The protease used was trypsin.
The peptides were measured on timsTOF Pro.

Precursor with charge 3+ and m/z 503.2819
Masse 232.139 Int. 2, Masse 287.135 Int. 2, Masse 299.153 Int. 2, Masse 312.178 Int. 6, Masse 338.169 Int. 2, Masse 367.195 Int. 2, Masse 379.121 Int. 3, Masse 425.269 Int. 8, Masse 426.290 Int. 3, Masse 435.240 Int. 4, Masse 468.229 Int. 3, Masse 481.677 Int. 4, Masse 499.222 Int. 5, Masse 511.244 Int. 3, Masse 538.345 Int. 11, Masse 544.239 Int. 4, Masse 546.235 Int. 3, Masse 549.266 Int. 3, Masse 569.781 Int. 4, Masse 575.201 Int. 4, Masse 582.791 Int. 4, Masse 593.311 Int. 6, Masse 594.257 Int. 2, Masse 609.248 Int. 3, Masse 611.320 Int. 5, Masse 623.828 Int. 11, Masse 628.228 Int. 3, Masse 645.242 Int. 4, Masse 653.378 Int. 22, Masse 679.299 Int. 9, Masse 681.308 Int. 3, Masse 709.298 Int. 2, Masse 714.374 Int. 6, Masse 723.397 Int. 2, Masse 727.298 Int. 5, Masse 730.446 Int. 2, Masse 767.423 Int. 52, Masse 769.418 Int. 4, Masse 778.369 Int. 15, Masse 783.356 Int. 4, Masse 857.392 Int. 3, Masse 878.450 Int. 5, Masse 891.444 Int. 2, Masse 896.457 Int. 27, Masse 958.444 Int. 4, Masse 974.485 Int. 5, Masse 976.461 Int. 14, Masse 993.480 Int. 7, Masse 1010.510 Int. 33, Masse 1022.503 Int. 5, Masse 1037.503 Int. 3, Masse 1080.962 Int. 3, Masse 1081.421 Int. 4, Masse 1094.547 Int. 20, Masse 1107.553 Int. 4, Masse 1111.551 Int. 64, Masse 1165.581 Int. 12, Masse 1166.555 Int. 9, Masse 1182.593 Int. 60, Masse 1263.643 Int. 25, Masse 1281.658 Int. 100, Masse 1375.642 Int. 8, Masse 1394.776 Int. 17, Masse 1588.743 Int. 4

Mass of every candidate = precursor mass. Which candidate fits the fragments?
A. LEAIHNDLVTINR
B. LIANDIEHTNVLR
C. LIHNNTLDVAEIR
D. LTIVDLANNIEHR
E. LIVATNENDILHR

Select E (LIVATNENDILHR). b and y ions with a match: 0 for A, 2 for B, 1 for C, 1 for D and 10 for E.

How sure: 0.99
Peaks accounted for:
- y2, 312.178
- y3, 425.269
- y4, 538.345
- y5, 653.378
- y6, 767.423
- y7, 896.457
- y8, 1010.510
- y9, 1111.551
- y10, 1182.593
- y11, 1281.658
- y7-H2O, 878.450
- y8-NH3, 993.480
- y10-NH3, 1165.581
- y10-H2O++, 582.791
- y11-H2O, 1263.643
- b7-H2O, 723.397
- int(ATN), 287.135